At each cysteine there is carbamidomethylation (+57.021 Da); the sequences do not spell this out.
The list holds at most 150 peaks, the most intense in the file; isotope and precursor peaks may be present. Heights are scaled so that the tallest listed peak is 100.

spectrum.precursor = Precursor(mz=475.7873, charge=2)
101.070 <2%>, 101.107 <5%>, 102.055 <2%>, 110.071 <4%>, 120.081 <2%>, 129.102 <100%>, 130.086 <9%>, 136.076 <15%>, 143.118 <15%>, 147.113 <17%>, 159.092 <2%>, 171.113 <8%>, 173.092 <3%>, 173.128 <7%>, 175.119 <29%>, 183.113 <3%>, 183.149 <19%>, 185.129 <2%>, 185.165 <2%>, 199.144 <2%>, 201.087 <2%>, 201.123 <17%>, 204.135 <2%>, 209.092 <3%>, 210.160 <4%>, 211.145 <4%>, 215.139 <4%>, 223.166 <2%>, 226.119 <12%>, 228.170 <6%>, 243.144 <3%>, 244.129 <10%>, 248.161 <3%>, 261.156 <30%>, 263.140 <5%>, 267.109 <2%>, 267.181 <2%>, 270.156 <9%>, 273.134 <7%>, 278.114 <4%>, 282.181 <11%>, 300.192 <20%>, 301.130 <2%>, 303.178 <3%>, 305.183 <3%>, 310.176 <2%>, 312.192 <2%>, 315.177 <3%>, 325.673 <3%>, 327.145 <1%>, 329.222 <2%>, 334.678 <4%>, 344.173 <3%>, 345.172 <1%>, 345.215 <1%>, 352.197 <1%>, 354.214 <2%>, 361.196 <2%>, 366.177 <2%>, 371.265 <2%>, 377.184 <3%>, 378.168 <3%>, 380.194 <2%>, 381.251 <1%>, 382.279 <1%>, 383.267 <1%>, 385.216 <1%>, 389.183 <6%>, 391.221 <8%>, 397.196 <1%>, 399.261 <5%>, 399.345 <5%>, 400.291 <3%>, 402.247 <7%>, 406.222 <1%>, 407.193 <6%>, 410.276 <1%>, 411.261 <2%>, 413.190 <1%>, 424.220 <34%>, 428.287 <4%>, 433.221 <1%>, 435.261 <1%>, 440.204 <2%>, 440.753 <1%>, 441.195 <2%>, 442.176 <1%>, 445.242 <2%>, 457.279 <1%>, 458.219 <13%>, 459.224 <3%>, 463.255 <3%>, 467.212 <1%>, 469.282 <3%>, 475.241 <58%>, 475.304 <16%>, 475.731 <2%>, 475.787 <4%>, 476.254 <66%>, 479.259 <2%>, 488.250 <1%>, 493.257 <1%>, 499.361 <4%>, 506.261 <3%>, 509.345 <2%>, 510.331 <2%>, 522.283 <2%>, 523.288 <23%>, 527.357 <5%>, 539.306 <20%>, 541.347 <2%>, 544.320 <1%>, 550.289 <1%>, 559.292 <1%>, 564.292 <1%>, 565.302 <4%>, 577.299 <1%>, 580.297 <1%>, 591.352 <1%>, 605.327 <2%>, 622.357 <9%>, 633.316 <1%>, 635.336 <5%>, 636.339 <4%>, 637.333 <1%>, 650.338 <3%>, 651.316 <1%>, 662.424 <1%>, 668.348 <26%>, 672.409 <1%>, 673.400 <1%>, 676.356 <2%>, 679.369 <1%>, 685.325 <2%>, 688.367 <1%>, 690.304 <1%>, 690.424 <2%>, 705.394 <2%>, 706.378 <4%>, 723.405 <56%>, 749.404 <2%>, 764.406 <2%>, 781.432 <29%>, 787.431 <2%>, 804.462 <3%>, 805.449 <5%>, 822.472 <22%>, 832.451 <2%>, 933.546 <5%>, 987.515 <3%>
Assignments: 147.113 y1 +K, 261.156 y2 +N, 424.220 y3 +Y, 523.288 y4 +V, 622.357 y5 +V, 723.405 y6 +T, 822.472 y7 +V, 228.170 b2 +KV, 329.222 b3 +T, 428.287 b4 +V, 527.357 b5 +V, 690.424 b6 +Y, 804.462 b7 +N, 129.102 y1-H2O, 130.086 y1-NH3, 243.144 y2-H2O, 244.129 y2-NH3, 407.193 y3-NH3, 506.261 y4-NH3, 605.327 y5-NH3, 705.394 y6-H2O, 706.378 y6-NH3, 805.449 y7-NH3, 210.160 b2-H2O, 211.145 b2-NH3, 312.192 b3-NH3, 410.276 b4-H2O, 411.261 b4-NH3, 509.345 b5-H2O, 510.331 b5-NH3, 672.409 b6-H2O, 787.431 b7-NH3, 101.107 a1, 400.291 a4, 499.361 a5, 662.424 a6, 475.787 precursor^2, 282.181 int. VTV-H2O, 300.192 int. VTV, 377.184 int. VYN, 399.261 int. VTVV, 463.255 int. TVVY, 476.254 int. VVYN, 136.076 Imm-Y
Top hit: KVTVVYNK (very strong)
Modified residues: none; Theoretical neutral mass: 949.5597 Da; Explained intensity: 51%; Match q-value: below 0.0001; Source protein: Isopropylmalate dehydrogenase-like domain-containing protein (g.25618, A0A1B6FWL3); Residues: 14-21; Measured neutral mass: 949.560 Da; Order not fixed by the main ion series: none

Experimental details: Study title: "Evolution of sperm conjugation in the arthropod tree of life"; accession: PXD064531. Conditions of this sample: organism: Cuerna striata; material: spermatostyles (pooled from several males); extract: SDS-PAGE gel slice, in-gel tryptic digest; fraction: gel slice 3. Digestion protease: trypsin. The measurements were made on Orbitrap Fusion Lumos.